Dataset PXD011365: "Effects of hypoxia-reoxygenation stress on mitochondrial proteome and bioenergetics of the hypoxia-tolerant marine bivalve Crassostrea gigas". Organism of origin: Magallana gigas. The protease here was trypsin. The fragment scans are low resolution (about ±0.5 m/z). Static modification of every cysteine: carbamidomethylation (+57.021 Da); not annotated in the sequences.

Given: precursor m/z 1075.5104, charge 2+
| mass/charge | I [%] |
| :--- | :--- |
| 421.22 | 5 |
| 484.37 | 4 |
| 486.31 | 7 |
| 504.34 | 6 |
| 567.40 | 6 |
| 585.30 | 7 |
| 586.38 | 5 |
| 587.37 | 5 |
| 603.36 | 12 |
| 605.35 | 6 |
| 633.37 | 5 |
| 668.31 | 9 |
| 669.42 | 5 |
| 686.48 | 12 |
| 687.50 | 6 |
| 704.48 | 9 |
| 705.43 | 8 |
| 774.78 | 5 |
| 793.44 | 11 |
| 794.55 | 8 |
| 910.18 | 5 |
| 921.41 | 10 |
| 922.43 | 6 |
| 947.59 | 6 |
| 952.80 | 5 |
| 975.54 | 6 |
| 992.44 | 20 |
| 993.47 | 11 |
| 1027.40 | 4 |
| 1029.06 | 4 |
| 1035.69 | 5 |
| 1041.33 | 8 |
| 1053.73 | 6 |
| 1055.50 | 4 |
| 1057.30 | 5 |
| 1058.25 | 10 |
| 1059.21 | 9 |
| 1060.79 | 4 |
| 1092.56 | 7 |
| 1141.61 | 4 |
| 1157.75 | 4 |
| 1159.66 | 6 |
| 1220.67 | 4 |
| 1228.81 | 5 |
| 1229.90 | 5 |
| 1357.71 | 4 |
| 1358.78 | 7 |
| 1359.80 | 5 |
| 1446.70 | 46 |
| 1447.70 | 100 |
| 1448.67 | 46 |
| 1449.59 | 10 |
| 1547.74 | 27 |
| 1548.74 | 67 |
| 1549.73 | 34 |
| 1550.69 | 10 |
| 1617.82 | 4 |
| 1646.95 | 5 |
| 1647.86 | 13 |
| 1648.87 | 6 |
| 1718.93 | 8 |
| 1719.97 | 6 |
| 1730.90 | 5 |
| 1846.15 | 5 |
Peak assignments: 421.22 y(3), 486.31 b(5)-18, 504.34 b(5), 585.30 b(6)-18, 603.36 b(6), 633.37 y(5), 686.48 b(7)-18, 687.50 b(7)-18 isotope, 704.48 b(7), 793.44 y(6), 921.41 y(7), 922.43 y(7) isotope, 975.54 y(8)-17, 992.44 y(8), 993.47 y(8) isotope, 1141.61 b(11)-17, 1220.67 y(10), 1357.71 b(13), 1446.70 y(12), 1547.74 y(13), 1646.95 y(14)
Sequences that fit:
* TTMVAVTPEEVAQCVLDMR: high, 90%
Error: -7.2 ppm | Explained intensity: 31% | Bonds covered: 9 of 18 | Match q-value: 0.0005 | Stretches of unproven order: T1-A5, P8-E9, E10-V11, V15-L16, D17-R19